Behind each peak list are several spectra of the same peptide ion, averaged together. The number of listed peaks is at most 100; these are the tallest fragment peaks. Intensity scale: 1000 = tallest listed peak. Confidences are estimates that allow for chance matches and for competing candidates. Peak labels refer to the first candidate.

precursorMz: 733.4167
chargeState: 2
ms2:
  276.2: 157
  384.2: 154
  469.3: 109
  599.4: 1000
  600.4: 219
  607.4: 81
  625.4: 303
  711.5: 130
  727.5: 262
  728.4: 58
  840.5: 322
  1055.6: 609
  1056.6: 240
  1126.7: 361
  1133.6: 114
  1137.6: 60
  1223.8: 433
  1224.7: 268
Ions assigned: y2 +EK (276.2) | y5 +PIL (599.4) | y6 +Q (727.5) | y7 +L (840.5) | y9 +NT (1055.6) | y10 +A (1126.7) | y11 +P (1223.8) | y5 isotope (600.4) | y6 isotope (728.4) | y9 isotope (1056.6) | y11 isotope (1224.7)
Candidates:
#1 LEPANTLQPILEK (confidence 99%)
Molecular formula: C66H112N16O21
Calculated monoisotopic mass: 1464.8188 Da
Cleavages seen: 7 of 12
Stretches of unproven order: L1-E2, N5-T6, P9-L11, E12-K13

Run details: Origin (species): Escherichia coli. Fragmented by HCD. Expect fragment mass errors of up to 0.5 m/z.